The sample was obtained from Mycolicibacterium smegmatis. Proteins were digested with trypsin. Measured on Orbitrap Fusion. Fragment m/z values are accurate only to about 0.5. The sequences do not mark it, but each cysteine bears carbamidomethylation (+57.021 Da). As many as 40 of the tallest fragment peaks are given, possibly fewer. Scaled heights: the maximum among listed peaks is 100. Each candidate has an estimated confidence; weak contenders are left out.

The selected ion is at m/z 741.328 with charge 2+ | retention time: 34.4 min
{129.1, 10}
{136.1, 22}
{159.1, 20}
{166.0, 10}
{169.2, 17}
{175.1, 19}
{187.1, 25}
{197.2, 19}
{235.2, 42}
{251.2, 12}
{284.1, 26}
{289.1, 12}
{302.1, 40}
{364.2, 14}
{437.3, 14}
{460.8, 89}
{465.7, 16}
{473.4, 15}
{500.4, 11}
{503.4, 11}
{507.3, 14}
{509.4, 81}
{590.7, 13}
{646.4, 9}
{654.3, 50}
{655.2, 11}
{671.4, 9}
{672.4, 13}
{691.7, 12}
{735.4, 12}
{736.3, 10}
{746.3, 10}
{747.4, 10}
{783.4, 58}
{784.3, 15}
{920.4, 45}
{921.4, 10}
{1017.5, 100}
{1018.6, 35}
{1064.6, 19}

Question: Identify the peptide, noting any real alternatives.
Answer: VSDYPHEFSGGMR - 0.99

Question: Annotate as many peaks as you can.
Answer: 1017.5 (y9) | 460.8 (y8++) | 509.4 (y9++) | 783.4 (y7) | 654.3 (y6) | 920.4 (y8) | 302.1 (b3) | 1018.6 (y9 iso1) | 284.1 (b3-H2O) | 187.1 (b2) | 136.1 (Imm-Y) | 159.1 (a2) | 175.1 (y1) | 169.2 (b2-H2O) | 784.3 (y7 iso1) | 507.3 (y5) | 437.3 (a4) | 289.1 (y2-NH3) | 655.2 (y6 iso1) | 500.4 (y9-H2O++) | 921.4 (y8 iso1) | 671.4 (a6)

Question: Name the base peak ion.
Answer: mz=1017.5; ion=y9; description=the last 9 residues (PHEFSGGMR), charge 1+

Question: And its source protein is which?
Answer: Oligopeptide/dipeptide ABC transporter, ATPase subunit (MSMEI_0624, I7F683), residues 148 to 160.